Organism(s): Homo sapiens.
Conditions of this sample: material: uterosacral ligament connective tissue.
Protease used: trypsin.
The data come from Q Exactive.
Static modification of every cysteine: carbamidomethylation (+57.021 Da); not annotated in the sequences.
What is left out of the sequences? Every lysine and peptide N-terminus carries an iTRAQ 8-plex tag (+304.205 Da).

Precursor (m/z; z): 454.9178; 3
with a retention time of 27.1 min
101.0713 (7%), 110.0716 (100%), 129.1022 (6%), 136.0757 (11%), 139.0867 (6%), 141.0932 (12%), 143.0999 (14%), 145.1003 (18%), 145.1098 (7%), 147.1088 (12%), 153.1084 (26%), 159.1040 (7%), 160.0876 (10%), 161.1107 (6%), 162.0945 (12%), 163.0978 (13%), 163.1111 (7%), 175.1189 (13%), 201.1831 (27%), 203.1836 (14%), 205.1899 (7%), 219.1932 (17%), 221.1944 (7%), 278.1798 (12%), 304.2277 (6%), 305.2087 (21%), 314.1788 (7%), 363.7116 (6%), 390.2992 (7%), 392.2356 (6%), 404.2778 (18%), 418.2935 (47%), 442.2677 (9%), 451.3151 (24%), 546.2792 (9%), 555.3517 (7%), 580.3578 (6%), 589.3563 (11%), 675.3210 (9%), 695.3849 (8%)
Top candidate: VQGVEFSHR
Confidence: very strong, 99%
Precursor error: -3.1 ppm; Matched intensity: 29%; Bond coverage: 5 of 8; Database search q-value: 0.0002; From protein: Apolipoprotein B-100 (APOB, P04114); Neutral mass: 1361.732 Da; Residues the ladder does not order: Q2-G3, F6-H8
Marked peaks:
imm(Q): 101.07
imm(H): 110.07
y(1): 175.12
b(1): 404.28
y(4): 546.28
b(3): 589.36
y(5): 675.32